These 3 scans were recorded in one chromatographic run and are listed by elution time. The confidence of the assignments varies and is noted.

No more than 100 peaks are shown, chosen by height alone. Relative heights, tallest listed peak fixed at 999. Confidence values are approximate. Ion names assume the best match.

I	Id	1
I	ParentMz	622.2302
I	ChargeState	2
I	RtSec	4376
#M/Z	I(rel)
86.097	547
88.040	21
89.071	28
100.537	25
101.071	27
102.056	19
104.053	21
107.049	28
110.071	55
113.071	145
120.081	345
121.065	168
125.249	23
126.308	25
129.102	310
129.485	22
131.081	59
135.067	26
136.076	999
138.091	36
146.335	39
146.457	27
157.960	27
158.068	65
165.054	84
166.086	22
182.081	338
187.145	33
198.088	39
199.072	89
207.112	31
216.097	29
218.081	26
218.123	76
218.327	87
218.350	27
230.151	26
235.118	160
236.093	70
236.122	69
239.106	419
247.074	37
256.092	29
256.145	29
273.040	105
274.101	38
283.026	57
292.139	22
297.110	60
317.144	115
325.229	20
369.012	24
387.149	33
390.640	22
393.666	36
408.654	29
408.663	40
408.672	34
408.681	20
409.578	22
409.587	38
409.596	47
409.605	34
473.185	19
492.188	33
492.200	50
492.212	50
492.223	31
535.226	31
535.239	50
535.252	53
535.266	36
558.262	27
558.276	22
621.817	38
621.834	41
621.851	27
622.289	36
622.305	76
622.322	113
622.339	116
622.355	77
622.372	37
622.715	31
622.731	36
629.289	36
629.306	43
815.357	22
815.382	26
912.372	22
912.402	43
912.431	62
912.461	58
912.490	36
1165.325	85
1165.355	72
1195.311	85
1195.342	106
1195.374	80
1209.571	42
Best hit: unidentified
Measured neutral mass: 1242.446 Da

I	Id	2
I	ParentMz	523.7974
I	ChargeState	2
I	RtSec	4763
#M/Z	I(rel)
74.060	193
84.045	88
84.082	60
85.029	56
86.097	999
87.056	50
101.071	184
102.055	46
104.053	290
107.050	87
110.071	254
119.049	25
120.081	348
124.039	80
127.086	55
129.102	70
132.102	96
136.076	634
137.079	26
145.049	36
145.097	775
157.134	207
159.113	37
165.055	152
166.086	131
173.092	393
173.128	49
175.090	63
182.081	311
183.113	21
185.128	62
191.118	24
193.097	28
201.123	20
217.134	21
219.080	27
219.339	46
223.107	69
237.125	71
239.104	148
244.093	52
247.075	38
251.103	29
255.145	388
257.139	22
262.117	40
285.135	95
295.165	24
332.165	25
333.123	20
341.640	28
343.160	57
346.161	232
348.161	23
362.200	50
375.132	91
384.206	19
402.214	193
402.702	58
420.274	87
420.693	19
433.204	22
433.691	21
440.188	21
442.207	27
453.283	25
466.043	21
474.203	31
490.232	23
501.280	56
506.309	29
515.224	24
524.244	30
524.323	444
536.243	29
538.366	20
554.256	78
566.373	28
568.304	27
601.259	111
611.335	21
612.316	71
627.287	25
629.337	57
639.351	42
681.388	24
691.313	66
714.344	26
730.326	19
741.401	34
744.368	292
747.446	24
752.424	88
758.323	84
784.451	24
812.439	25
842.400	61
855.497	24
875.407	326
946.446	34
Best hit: unassigned
Measured neutral mass: 1045.580 Da

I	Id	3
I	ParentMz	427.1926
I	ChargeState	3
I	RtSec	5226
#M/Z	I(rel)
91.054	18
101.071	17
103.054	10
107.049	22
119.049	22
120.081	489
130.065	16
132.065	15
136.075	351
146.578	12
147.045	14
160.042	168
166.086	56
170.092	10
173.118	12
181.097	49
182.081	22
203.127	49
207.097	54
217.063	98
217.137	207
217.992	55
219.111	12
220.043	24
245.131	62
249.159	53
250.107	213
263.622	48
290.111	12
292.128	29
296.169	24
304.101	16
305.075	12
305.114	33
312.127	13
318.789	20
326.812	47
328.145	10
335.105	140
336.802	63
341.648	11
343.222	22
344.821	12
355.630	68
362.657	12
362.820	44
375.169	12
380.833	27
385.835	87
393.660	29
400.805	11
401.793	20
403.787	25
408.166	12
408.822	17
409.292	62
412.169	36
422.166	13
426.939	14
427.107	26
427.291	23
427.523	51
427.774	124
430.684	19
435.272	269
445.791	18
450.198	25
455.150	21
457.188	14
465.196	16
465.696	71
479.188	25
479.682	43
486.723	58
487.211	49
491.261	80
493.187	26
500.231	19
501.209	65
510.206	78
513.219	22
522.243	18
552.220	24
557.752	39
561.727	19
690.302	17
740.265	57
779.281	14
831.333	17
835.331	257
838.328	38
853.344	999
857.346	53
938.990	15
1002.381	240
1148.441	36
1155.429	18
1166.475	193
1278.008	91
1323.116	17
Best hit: unassigned
Measured neutral mass: 1278.556 Da

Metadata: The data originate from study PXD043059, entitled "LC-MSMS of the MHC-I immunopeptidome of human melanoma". Sample source (organism): Homo sapiens. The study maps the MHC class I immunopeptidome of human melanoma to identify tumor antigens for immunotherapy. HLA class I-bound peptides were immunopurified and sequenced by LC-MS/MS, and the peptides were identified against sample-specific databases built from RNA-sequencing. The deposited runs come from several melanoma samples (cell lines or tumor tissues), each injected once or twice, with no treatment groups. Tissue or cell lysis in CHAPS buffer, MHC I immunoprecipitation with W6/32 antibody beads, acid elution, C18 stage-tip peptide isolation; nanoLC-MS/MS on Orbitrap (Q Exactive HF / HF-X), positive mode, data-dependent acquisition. Conditions of this sample: extract: MHC class I immunoprecipitated peptides. Take into account that no protease digestion was applied to these peptides.